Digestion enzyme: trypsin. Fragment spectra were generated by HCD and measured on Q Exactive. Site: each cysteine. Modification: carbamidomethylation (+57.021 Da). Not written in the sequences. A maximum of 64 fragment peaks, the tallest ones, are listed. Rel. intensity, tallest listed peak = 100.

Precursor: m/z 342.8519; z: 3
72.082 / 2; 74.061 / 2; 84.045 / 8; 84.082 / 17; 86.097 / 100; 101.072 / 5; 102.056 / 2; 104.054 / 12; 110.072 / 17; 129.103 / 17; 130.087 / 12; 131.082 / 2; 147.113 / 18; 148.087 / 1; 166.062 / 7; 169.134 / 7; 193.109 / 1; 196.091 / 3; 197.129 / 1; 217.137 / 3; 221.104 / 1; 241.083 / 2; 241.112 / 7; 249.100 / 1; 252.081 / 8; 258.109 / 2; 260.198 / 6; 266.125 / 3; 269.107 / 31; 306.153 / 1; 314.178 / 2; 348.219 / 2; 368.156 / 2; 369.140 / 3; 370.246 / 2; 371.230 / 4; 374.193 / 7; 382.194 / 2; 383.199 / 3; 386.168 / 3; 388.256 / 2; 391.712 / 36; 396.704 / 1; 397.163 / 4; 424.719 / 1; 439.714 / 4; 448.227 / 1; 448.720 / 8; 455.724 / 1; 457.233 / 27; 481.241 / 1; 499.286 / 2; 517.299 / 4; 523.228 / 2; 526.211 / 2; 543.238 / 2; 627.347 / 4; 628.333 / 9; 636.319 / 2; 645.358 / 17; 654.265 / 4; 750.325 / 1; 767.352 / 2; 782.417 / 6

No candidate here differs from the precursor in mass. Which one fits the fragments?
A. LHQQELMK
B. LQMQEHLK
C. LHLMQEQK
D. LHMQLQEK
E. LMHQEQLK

Candidate E. The matched b and y ions number 4 for A, 5 for B, 3 for C, 6 for D and 11 for E.

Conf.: 0.99
Fragment matches: 147.113 -> y1; 74.061 -> y1²⁺; 260.198 -> y2; 388.256 -> y3; 517.299 -> y4; 645.358 -> y5; 782.417 -> y6; 391.712 -> y6²⁺; 457.233 -> y7²⁺; 382.194 -> b3; 767.352 -> b6; 129.103 -> y1-H2O; 130.087 -> y1-NH3; 370.246 -> y3-H2O; 371.230 -> y3-NH3; 499.286 -> y4-H2O; 627.347 -> y5-H2O; 628.333 -> y5-NH3; 314.178 -> y5-H2O²⁺; 383.199 -> y6-NH3²⁺; 448.227 -> y7-H2O²⁺; 448.720 -> y7-NH3²⁺; 750.325 -> b6-NH3; 217.137 -> a2; 241.112 -> internal MH-CO; 258.109 -> internal QE; 266.125 -> internal HQ; 269.107 -> internal MH; 368.156 -> internal QEQ-H2O; 386.168 -> internal QEQ; 397.163 -> internal MHQ; 523.228 -> internal HQEQ; 526.211 -> internal MHQE; 84.045 -> imm(E-H2O); 84.082 -> imm(K-NH3); 86.097 -> imm(L/I); 101.072 -> imm(Q); 102.056 -> imm(E); 104.054 -> imm(M); 110.072 -> imm(H)